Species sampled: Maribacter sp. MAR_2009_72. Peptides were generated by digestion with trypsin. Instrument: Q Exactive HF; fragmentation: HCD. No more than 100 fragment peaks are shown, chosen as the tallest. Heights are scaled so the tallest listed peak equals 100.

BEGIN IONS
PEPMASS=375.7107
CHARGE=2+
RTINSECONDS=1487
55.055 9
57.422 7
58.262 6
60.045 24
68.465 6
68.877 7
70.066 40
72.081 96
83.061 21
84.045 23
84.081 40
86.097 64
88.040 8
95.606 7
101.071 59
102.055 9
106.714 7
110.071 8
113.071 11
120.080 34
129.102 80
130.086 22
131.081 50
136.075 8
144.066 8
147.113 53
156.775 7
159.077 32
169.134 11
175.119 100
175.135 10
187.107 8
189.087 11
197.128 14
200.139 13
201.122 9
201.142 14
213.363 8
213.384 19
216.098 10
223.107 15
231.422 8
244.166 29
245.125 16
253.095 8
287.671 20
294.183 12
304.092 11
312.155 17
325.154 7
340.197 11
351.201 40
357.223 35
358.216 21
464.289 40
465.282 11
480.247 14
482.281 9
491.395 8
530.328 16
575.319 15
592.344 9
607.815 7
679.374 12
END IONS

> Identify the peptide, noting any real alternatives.
#1 ASQLGFK, 0.99

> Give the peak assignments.
y1 at 147.113, y2 at 294.183, y3 at 351.201, y4 at 464.289, y5 at 592.344, y6 at 679.374, y6^2 at 340.197, b2 at 159.077, y1-H2O at 129.102, y1-NH3 at 130.086, y5-NH3 at 575.319, a2 at 131.081, imm(S) at 60.045, imm(Q-NH3) at 84.045, imm(K-NH3) at 84.081, imm(L/I) at 86.097, imm(Q) at 101.071, imm(F) at 120.080

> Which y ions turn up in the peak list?
y1, y2, y3, y4, y5 and y6.